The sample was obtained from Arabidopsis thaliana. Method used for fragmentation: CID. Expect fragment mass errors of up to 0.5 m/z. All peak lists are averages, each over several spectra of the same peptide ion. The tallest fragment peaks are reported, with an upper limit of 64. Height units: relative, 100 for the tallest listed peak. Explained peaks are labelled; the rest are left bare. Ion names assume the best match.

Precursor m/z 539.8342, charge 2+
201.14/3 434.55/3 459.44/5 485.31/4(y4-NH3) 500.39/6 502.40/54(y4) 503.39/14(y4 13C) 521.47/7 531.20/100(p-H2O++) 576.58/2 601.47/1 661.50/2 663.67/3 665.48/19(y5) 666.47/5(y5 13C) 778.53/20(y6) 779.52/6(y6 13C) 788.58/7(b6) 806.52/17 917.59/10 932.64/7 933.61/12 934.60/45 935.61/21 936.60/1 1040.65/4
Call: (+144.10)-RLYPGGK(+144.10)
Posterior probability: 0.98
Modified residues: an iTRAQ 4-plex tag on the N-terminus and an iTRAQ 4-plex tag on K7; Molecular formula: C44[13C]6H83N13[15N]2O11; Monoisotopic mass: 1077.6538 Da; Order not fixed by the main ion series: P4-G6